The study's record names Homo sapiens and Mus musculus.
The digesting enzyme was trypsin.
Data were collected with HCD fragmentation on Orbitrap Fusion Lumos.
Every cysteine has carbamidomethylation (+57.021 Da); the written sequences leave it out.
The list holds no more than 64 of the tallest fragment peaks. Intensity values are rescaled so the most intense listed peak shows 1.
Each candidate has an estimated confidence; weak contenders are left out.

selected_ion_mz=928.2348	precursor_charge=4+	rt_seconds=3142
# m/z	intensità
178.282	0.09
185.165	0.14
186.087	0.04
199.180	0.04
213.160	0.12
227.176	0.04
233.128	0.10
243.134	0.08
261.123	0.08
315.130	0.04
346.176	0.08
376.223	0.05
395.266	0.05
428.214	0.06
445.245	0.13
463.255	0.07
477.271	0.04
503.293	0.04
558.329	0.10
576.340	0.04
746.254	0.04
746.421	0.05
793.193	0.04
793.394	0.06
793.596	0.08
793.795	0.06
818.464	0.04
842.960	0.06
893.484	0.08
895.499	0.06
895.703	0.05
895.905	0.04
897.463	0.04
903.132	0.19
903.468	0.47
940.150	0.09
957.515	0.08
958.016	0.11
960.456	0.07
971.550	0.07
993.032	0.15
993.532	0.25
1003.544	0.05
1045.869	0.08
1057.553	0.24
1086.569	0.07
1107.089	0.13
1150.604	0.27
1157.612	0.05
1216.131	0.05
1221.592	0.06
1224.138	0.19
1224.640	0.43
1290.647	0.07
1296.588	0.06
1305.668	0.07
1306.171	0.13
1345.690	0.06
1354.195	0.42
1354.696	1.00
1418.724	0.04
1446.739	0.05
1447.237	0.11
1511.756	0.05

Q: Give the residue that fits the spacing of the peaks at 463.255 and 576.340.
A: Spacing 113.085 -> leucine or isoleucine (L/I), residue mass 113.084.

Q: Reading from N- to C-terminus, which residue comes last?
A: K = lysine.

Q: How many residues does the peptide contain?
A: 33 residues in total.

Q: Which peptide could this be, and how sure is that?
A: {"LVYSILEGQPYFSVEAQTGIIRTALPNMDREAK": "confident"}

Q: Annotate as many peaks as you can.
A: {"503.293": "y4", "960.456": "y8", "842.960": "y15(2+)", "893.484": "y16(2+) +T", "957.515": "y17(2+) +Q", "993.032": "y18(2+) +A", "1057.553": "y19(2+) +E", "1107.089": "y20(2+) +V", "1150.604": "y21(2+) +S", "1224.138": "y22(2+) +F", "1305.668": "y23(2+) +Y", "1354.195": "y24(2+) +P", "903.132": "y24(3+)", "1446.739": "y26(2+) +GQ", "213.160": "b2 +LV", "376.223": "b3 +Y", "463.255": "b4 +S", "576.340": "b5 +I", "818.464": "b7 +LE", "1003.544": "b9 +GQ", "1345.690": "y24-NH3(2+)", "445.245": "b4-H2O", "558.329": "b5-H2O", "1224.640": "b22-NH3(2+)", "185.165": "a2", "186.087": "internal GQ", "199.180": "internal IL-CO", "227.176": "internal IL", "233.128": "internal PY-CO", "243.134": "internal LE", "261.123": "internal PY", "315.130": "internal EGQ", "428.214": "internal LEGQ", "477.271": "internal YSIL", "903.468": "y24(3+)+i", "958.016": "y17(2+)+i", "993.532": "y18(2+)+i", "1306.171": "y23(2+)+i", "1354.696": "y24(2+)+i", "1447.237": "y26(2+)+i"}

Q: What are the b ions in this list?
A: b2, b3, b4, b5, b7 and b9.

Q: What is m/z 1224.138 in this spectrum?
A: The m/z 1224.138 peak is y22(2+), meaning the last 22 residues (FSVEAQTGIIRTALPNMDREAK), charge 2+.

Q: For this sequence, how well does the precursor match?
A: Compared with the calculated m/z (928.2369), the error amounts to -2.3 ppm.

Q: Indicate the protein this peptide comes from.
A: Cadherin-11 (CDH11, P55287, Homo sapiens), residues 197 to 229 (not unique: other genes encoding it, 1).